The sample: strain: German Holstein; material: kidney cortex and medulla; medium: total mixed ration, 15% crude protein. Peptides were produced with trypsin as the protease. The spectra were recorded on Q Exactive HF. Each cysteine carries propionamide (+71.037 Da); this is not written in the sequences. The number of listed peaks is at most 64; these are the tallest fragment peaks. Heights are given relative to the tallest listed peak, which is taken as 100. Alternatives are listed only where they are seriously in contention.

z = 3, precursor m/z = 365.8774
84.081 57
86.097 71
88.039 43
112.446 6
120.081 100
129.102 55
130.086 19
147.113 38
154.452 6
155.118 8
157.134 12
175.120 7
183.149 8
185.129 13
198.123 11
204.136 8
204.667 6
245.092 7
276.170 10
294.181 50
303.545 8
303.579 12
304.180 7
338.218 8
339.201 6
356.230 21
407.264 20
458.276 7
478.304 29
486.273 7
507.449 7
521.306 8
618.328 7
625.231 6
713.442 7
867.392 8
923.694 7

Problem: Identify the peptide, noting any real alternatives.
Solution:
- KINFDALFK - confident, 99%

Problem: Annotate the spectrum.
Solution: 84.081 is imm(K-NH3) | 86.097 is imm(L/I) | 88.039 is imm(D) | 120.081 is imm(F) | 129.102 is y1-H2O | 130.086 is y1-NH3 | 147.113 is y1 | 157.134 is internal AL-CO | 185.129 is internal AL | 204.136 is y3++ | 276.170 is y2-H2O | 294.181 is y2 | 338.218 is b3-H2O | 339.201 is b3-NH3 | 356.230 is b3 | 407.264 is y3 | 478.304 is y4 | 486.273 is b4-NH3 | 618.328 is b5

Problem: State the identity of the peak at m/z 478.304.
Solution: The peak at m/z 478.304 comes from y4, that is, the last 4 residues (ALFK), charge 1+.

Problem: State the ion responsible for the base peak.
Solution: Peak m/z 120.081 -> imm(F): the immonium ion of phenylalanine.

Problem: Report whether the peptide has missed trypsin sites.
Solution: Missed cleavage count: 1; located after K1.